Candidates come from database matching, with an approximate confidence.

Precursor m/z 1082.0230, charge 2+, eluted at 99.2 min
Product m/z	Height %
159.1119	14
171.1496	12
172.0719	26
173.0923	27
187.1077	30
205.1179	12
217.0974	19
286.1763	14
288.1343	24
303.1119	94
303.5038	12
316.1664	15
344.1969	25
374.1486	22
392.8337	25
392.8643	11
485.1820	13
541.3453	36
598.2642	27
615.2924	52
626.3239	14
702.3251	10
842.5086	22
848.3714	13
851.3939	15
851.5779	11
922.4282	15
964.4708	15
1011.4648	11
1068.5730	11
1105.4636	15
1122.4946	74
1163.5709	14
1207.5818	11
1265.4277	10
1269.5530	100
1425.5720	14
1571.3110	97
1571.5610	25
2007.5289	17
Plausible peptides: {"NGMAQLSYEQFLTAAFSVVS": "fairly high"}
Precursor mass error: -1.8 ppm | Cleavages seen: 8 of 19 | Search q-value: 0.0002 | Protein: Putative programmed cell death protein (A0A3Q0KMJ7) | Protein's organism: Schistosoma mansoni | Neutral mass: 2162.031 Da | Residues whose order the peaks leave open: N1-G2, Q5-L6, Y8-Q10, L12-V18, V19-S20
Assignments: 172.07 [b2], 173.09 [int TA], 187.11 [y2-H2O], 205.12 [y2], 286.18 [y3-H2O], 303.11 [b3], 374.15 [b4], 485.18 [b5-NH3], 598.26 [b6-NH3], 615.29 [b6], 702.33 [b7], 1105.46 [b10-NH3], 1122.49 [b10], 1269.55 [b11]

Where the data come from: Species: Schistosoma mansoni. Sample conditions: material: esophageal fragment; time: adult, 45 days after mouse infection. Digestion of the proteins employed trypsin.